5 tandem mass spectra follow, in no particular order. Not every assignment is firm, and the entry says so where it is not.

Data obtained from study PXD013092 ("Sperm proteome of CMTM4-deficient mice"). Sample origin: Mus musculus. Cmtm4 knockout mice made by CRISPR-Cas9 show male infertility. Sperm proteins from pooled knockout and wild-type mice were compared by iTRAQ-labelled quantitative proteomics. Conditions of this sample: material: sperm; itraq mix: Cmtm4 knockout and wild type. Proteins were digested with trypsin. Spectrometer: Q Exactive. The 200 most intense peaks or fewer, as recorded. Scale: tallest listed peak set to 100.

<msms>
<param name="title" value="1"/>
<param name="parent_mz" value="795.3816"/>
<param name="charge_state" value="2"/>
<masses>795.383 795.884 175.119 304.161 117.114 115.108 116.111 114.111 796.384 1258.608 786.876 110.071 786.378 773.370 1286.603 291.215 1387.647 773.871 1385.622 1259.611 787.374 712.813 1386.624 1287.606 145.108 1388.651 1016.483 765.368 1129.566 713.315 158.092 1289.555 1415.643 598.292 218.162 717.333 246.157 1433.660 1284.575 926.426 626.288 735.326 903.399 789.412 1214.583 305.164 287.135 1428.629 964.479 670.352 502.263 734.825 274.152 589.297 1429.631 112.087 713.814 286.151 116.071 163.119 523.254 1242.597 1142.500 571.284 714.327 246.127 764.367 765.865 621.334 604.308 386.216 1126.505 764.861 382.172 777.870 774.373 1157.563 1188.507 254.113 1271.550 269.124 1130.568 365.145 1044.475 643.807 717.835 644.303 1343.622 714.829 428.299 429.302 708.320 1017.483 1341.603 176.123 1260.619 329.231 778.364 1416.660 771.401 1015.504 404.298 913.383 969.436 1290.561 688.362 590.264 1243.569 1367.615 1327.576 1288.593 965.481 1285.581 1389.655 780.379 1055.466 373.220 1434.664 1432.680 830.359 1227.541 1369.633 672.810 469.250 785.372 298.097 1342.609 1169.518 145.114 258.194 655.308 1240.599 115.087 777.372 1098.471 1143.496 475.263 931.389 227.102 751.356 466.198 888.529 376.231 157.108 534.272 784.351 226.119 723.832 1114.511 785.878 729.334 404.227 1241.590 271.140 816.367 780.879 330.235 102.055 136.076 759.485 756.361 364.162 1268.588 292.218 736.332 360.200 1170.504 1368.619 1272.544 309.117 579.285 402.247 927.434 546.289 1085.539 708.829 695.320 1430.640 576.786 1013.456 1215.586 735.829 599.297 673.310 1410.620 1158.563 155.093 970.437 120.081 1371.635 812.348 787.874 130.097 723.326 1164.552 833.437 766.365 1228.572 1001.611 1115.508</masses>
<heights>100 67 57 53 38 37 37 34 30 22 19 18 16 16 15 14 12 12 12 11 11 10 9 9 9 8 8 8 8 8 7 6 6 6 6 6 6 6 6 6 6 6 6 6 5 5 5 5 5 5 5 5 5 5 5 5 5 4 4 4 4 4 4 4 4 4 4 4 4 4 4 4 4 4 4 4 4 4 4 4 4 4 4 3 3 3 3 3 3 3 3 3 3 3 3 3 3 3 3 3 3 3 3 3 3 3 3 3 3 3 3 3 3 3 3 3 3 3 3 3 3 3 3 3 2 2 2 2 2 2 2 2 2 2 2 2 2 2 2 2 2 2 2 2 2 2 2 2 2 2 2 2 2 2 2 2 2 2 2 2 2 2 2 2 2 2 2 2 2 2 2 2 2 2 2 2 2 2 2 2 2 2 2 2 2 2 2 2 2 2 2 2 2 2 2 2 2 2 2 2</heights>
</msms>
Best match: [+144.1021]-TGTAEMSSILEER and a sodium ion in place of a proton (+21.982 Da), position not fixed by the fragments
P(correct): 90%
Observed mass: 1588.749 Da
Fragment matches:
| m/z | ion |
|---|---|
| 175.119 | y1 |
| 304.161 | y2 |
| 546.289 | y4 |
| 833.437 | y7 |
| 964.479 | y8 |
| 672.810 | y12²⁺ |
| 246.157 | b1 |
| 404.227 | b3 |
| 475.263 | b4 |
| 626.288 | b5 |
| 931.389 | b8 |
| 1044.475 | b9 |
| 1157.563 | b10 |
| 1286.603 | b11 |
| 1415.643 | b12 |
| 157.108 | y1-H2O |
| 158.092 | y1-NH3 |
| 286.151 | y2-H2O |
| 287.135 | y2-NH3 |
| 1098.471 | y9-NH3 |
| 1169.518 | y10-NH3 |
| 1327.576 | y12-NH3 |
| 386.216 | b3-H2O |
| 913.383 | b8-H2O |
| 1268.588 | b11-H2O |
| 218.162 | a1 |
| 376.231 | a3 |
| 598.292 | a5 |
| 903.399 | a8 |
| 1016.483 | a9 |
| 1129.566 | a10 |
| 1258.608 | a11 |
| 1387.647 | a12 |
| 786.378 | prec-H2O²⁺ |
| 786.876 | prec-NH3²⁺ |
| 795.383 | prec²⁺ |
| 102.055 | imm(E) |
| 112.087 | imm(R-NH3) |
| 145.108 | tag ion |
| 114.111 | reporter ion |
| 115.108 | reporter ion |
| 116.111 | reporter ion |
| 117.114 | reporter ion |
| 176.123 | y1 iso1 |
| 305.164 | y2 iso1 |
| 599.297 | a5 iso1 |
| 673.310 | y12²⁺ iso1 |
| 787.374 | prec-NH3²⁺ iso1 |
| 787.874 | prec-NH3²⁺ iso2 |
| 795.884 | prec²⁺ iso1 |
| 796.384 | prec²⁺ iso2 |
| 965.481 | y8 iso1 |
| 1017.483 | a9 iso1 |
| 1130.568 | a10 iso1 |
| 1158.563 | b10 iso1 |
| 1259.611 | a11 iso1 |
| 1260.619 | a11 iso2 |
| 1287.606 | b11 iso1 |
| 1388.651 | a12 iso1 |
| 1389.655 | a12 iso2 |

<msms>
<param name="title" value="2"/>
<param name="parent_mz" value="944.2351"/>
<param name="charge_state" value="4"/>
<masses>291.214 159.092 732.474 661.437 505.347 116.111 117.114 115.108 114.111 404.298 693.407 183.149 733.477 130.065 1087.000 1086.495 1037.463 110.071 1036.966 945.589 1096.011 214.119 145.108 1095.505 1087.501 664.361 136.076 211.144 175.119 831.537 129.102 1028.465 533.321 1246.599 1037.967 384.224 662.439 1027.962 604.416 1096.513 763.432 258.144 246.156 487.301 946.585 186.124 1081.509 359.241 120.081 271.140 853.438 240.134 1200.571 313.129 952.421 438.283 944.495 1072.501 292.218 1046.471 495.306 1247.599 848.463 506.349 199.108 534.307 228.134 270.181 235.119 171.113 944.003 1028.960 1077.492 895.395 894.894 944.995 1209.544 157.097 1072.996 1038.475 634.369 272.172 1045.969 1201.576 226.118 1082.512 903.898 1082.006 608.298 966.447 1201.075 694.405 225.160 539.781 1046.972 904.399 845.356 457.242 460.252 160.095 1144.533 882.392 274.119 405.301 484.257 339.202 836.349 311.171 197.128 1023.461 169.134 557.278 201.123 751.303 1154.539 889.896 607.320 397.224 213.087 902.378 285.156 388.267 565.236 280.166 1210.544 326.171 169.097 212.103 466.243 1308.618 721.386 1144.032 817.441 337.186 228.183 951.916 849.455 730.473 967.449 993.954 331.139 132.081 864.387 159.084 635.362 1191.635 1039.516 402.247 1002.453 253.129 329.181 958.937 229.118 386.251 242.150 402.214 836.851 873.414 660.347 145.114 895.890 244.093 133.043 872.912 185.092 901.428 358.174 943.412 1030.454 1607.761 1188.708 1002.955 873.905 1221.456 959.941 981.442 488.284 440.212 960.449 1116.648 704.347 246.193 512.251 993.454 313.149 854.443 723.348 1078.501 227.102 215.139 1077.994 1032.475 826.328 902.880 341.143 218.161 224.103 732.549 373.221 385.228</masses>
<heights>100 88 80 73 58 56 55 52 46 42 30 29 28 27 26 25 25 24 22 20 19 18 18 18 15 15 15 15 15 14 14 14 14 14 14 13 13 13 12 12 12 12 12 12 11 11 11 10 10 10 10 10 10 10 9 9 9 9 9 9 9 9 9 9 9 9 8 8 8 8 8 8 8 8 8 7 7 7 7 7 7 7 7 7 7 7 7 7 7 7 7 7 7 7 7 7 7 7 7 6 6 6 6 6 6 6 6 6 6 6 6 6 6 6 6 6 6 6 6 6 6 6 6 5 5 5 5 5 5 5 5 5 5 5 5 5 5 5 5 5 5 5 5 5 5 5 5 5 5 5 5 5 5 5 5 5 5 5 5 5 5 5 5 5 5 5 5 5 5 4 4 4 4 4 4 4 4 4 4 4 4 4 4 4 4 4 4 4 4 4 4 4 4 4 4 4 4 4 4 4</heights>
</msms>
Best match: LGVNPTSC[+57.0215]HGWVLGEHGDSSVPIWSGVNVAGVTLK[+144.1021]
P(correct): 99%
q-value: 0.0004 | Observed mass: 3772.911 Da
Fragment matches:
| m/z | ion |
|---|---|
| 291.214 | y1 |
| 404.298 | y2 |
| 505.347 | y3 |
| 604.416 | y4 |
| 661.437 | y5 |
| 732.474 | y6 |
| 831.537 | y7 |
| 1188.708 | y11 |
| 171.113 | b2 |
| 270.181 | b3 |
| 384.224 | b4 |
| 966.447 | b9 |
| 1023.461 | b10 |
| 1209.544 | b11 |
| 1308.618 | b12 |
| 1607.761 | b15 |
| 872.912 | b16²⁺ |
| 901.428 | b17²⁺ |
| 958.937 | b18²⁺ |
| 1002.453 | b19²⁺ |
| 1045.969 | b20²⁺ |
| 1095.505 | b21²⁺ |
| 1144.032 | b22²⁺ |
| 1200.571 | b23²⁺ |
| 993.454 | b19-H2O²⁺ |
| 1036.966 | b20-H2O²⁺ |
| 1086.495 | b21-H2O²⁺ |
| 129.102 | int(GV-CO) |
| 157.097 | int(GV) |
| 169.134 | int(VP-CO) |
| 183.149 | int(PI-CO) |
| 186.124 | int(VN-CO) |
| 197.128 | int(VP) |
| 199.108 | int(PT) |
| 201.123 | int(VT) |
| 211.144 | int(PI) |
| 212.103 | int(NP) |
| 214.119 | int(VN) |
| 215.139 | int(TL) |
| 228.134 | int(VAG) |
| 240.134 | int(GVT-H2O) |
| 258.144 | int(GVT) |
| 271.140 | int(GVN) |
| 274.119 | int(WS) |
| 285.156 | int(NVA) |
| 311.171 | int(VNP) |
| 313.129 | int(WSG-H2O) |
| 313.149 | int(NPT) |
| 329.181 | int(AGVT) |
| 331.139 | int(WSG) |
| 358.174 | int(SGVN) |
| 397.224 | int(PIW) |
| 484.257 | int(PIWS) |
| 110.071 | imm(H) |
| 133.043 | imm(C(cam)) |
| 159.092 | imm(W) |
| 145.108 | tag ion |
| 114.111 | reporter ion |
| 115.108 | reporter ion |
| 116.111 | reporter ion |
| 117.114 | reporter ion |
| 160.095 | imm(W) iso1 |
| 292.218 | y1 iso1 |
| 385.228 | b4 iso1 |
| 405.301 | y2 iso1 |
| 506.349 | y3 iso1 |
| 662.439 | y5 iso1 |
| 733.477 | y6 iso1 |
| 873.414 | b16²⁺ iso1 |
| 967.449 | b9 iso1 |
| 993.954 | b19-H2O²⁺ iso1 |
| 1002.955 | b19²⁺ iso1 |
| 1037.463 | b20-H2O²⁺ iso1 |
| 1037.967 | b20-H2O²⁺ iso2 |
| 1038.475 | b20-H2O²⁺ iso3 |
| 1046.471 | b20²⁺ iso1 |
| 1046.972 | b20²⁺ iso2 |
| 1087.000 | b21-H2O²⁺ iso1 |
| 1087.501 | b21-H2O²⁺ iso2 |
| 1096.011 | b21²⁺ iso1 |
| 1096.513 | b21²⁺ iso2 |
| 1144.533 | b22²⁺ iso1 |
| 1201.075 | b23²⁺ iso1 |
| 1201.576 | b23²⁺ iso2 |
| 1210.544 | b11 iso1 |

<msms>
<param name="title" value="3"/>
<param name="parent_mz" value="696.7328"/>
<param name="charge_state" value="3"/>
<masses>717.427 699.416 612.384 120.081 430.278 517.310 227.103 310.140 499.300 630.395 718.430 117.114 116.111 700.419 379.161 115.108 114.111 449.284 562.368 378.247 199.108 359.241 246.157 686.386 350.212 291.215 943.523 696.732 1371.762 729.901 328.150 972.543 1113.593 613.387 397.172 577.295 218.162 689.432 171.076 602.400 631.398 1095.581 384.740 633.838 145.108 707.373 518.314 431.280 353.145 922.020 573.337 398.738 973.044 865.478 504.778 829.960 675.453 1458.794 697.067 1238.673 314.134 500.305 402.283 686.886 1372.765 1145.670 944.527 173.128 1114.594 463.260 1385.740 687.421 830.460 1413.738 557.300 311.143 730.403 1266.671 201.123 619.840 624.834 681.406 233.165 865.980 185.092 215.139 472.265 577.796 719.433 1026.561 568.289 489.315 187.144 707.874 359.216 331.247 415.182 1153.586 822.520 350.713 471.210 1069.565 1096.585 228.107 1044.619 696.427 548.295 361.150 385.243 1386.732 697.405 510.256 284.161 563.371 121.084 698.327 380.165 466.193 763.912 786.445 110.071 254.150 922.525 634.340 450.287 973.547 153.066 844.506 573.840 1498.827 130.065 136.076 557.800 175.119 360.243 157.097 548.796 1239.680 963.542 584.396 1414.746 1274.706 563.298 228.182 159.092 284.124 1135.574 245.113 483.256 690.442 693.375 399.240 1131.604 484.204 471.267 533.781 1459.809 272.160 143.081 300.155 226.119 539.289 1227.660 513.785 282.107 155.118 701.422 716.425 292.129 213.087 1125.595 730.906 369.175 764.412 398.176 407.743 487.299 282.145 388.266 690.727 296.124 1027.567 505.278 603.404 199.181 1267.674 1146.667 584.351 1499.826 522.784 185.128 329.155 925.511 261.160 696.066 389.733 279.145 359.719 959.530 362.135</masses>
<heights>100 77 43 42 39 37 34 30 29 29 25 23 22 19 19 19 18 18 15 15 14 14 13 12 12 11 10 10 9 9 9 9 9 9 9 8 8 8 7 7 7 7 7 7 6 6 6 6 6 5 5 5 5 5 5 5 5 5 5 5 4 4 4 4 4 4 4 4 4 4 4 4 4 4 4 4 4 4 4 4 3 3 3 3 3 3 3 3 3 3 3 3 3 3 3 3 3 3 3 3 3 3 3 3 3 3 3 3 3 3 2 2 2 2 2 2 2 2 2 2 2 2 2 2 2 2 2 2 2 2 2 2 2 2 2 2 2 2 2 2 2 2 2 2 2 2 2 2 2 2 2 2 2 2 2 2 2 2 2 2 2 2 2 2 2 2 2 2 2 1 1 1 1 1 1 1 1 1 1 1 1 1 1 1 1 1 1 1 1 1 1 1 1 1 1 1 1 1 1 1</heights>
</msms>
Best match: not identified
Observed mass: 2087.177 Da

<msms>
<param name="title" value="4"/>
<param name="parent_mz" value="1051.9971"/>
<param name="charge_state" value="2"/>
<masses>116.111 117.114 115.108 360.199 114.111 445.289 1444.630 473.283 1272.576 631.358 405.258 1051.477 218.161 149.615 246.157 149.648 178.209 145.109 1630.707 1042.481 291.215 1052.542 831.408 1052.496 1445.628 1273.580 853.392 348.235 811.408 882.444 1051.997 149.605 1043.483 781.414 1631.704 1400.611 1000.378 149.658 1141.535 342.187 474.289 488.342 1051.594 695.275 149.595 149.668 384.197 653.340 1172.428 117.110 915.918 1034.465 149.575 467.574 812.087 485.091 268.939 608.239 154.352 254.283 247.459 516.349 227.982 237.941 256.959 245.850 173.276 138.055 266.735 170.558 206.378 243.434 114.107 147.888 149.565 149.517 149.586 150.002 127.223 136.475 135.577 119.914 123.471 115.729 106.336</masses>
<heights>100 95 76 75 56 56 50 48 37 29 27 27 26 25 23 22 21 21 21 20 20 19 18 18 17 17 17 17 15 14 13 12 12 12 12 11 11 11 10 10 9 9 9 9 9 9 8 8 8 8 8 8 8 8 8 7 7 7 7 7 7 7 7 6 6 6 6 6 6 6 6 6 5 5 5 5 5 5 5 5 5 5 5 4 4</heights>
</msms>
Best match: [+144.1021]-TNIWGDMVC[+57.0215]AGTPEGGK[+144.1021] with a sodium ion in place of a proton (+21.982 Da) (unlocalised)
P(correct): 90%
Observed mass: 2101.980 Da
Fragment matches:
| m/z | ion |
|---|---|
| 291.215 | y1 |
| 348.235 | y2 |
| 405.258 | y3 |
| 653.340 | y5 |
| 811.408 | y7 |
| 882.444 | y8 |
| 1042.481 | y9 |
| 1141.535 | y10 |
| 1272.576 | y11 |
| 1444.630 | y13 |
| 1630.707 | y14 |
| 246.157 | b1 |
| 360.199 | b2 |
| 473.283 | b3 |
| 831.408 | b6 |
| 342.187 | b2-H2O |
| 218.161 | a1 |
| 445.289 | a3 |
| 1051.997 | prec²⁺ |
| 145.109 | tag ion |
| 114.107 | reporter ion |
| 114.111 | reporter ion |
| 115.108 | reporter ion |
| 116.111 | reporter ion |
| 117.110 | reporter ion |
| 117.114 | reporter ion |
| 474.289 | b3 iso1 |
| 1043.483 | y9 iso1 |
| 1052.496 | prec²⁺ iso1 |
| 1273.580 | y11 iso1 |
| 1445.628 | y13 iso1 |
| 1631.704 | y14 iso1 |

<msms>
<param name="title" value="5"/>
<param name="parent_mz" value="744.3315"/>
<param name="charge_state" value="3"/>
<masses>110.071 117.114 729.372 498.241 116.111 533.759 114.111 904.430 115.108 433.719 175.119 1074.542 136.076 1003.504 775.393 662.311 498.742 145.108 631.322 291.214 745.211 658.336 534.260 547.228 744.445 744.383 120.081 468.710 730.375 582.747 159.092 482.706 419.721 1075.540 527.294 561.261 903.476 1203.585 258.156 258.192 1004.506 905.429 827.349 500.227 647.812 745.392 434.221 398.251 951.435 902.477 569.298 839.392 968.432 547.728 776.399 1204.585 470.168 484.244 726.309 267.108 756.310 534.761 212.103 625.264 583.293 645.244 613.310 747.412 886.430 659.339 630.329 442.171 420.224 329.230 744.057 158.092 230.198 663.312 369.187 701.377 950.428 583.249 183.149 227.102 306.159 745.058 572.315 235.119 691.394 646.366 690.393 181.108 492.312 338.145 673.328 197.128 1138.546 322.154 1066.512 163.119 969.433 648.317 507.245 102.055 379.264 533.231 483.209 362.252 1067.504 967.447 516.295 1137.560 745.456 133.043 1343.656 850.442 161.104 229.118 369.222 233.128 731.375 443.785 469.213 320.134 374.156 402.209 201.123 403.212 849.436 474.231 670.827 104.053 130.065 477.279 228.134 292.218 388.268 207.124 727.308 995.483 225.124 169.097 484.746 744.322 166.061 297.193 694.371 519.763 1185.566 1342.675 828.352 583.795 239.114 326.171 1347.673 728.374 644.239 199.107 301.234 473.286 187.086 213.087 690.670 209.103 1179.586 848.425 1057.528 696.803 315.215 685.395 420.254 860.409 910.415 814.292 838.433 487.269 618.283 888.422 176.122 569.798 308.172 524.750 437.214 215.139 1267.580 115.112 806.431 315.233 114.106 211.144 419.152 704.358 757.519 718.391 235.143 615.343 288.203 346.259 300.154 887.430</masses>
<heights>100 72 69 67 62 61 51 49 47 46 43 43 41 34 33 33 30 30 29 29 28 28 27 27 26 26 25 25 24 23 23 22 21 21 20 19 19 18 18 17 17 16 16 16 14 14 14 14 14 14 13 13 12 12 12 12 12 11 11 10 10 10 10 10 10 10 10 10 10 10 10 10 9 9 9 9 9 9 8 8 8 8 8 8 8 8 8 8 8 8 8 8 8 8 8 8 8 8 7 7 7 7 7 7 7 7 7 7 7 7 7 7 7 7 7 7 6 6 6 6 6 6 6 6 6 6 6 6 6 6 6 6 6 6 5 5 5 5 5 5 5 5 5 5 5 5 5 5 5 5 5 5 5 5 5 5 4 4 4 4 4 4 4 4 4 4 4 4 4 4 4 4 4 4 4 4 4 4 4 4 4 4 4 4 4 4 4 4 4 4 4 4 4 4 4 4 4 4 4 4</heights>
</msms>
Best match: [+144.1021]-IAS[+79.9663]EMAHEAVELTSSEM[+15.9949]R
P(correct): 99%
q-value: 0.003 | Observed mass: 2229.973 Da
Fragment matches:
| m/z | ion |
|---|---|
| 175.119 | y1 |
| 322.154 | y2 |
| 726.309 | y6 |
| 839.392 | y7 |
| 968.432 | y8 |
| 1138.546 | y10 |
| 1267.580 | y11 |
| 258.192 | b1 |
| 329.230 | b2 |
| 625.264 | b4 |
| 756.310 | b5 |
| 827.349 | b6 |
| 482.706 | b7²⁺ |
| 547.228 | b8²⁺ |
| 582.747 | b9²⁺ |
| 696.803 | b11²⁺ |
| 158.092 | y1-NH3 |
| 258.156 | y2-CH4SO |
| 474.231 | y4-CH4SO |
| 662.311 | y6-CH4SO |
| 775.393 | y7-CH4SO |
| 904.430 | y8-CH4SO |
| 950.428 | y8-H2O |
| 1003.504 | y9-CH4SO |
| 1074.542 | y10-CH4SO |
| 561.261 | y10-NH3²⁺ |
| 1203.585 | y11-CH4SO |
| 398.251 | b3-H3PO4 |
| 527.294 | b4-H3PO4 |
| 658.336 | b5-H3PO4 |
| 729.372 | b6-H3PO4 |
| 433.719 | b7-H3PO4²⁺ |
| 498.241 | b8-H3PO4²⁺ |
| 1066.512 | b9-H3PO4 |
| 533.759 | b9-H3PO4²⁺ |
| 583.293 | b10-H3PO4²⁺ |
| 647.812 | b11-H3PO4²⁺ |
| 704.358 | b12-H3PO4²⁺ |
| 230.198 | a1 |
| 301.234 | a2 |
| 181.108 | int(AH-CO) |
| 197.128 | int(LT-H2O) |
| 201.123 | int(VE-CO) |
| 209.103 | int(AH) |
| 215.139 | int(LT) |
| 229.118 | int(VE) |
| 239.114 | int(HE-CO) |
| 267.108 | int(HE) |
| 300.154 | int(EAV) |
| 320.134 | int(AHE-H2O) |
| 338.145 | int(AHE) |
| 437.214 | int(HEAV) |
| 102.055 | imm(E) |
| 104.053 | imm(M) |
| 110.071 | imm(H) |
| 145.108 | tag ion |
| 114.106 | reporter ion |
| 114.111 | reporter ion |
| 115.108 | reporter ion |
| 115.112 | reporter ion |
| 116.111 | reporter ion |
| 117.114 | reporter ion |
| 176.122 | y1 iso1 |
| 434.221 | b7-H3PO4²⁺ iso1 |
| 483.209 | b7²⁺ iso1 |
| 498.742 | b8-H3PO4²⁺ iso1 |
| 534.260 | b9-H3PO4²⁺ iso1 |
| 534.761 | b9-H3PO4²⁺ iso2 |
| 547.728 | b8²⁺ iso1 |
| 583.249 | b9²⁺ iso1 |
| 583.795 | b10-H3PO4²⁺ iso1 |
| 648.317 | b11-H3PO4²⁺ iso1 |
| 659.339 | b5-H3PO4 iso1 |
| 663.312 | y6-CH4SO iso1 |
| 727.308 | y6 iso1 |
| 730.375 | b6-H3PO4 iso1 |
| 731.375 | b6-H3PO4 iso2 |
| 776.399 | y7-CH4SO iso1 |
| 828.352 | b6 iso1 |
| 905.429 | y8-CH4SO iso1 |
| 969.433 | y8 iso1 |
| 1004.506 | y9-CH4SO iso1 |
| 1075.540 | y10-CH4SO iso1 |
| 1204.585 | y11-CH4SO iso1 |